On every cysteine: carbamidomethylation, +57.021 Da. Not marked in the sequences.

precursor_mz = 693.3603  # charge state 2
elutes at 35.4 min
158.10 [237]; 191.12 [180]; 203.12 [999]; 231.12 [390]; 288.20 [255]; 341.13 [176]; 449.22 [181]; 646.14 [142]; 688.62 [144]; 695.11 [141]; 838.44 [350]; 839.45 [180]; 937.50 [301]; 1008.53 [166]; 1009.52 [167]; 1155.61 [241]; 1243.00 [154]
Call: MVFAVSNVEVYK (0.90)
Modified residues: none
Molecular formula: C64H100N14O18S
Explained intensity: 60%
Cleavages seen: 4 of 11
Peaks accounted for: {"a2": 203.12, "b2": 231.12, "y7": 838.44, "y8": 937.50, "y10": 1155.61, "b4": 449.22, "y9": 1008.53}

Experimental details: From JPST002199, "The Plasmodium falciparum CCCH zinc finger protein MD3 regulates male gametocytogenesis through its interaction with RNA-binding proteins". Experimental condition: organism: Plasmodium falciparum. Protease used: trypsin. The spectra were recorded with HCD fragmentation.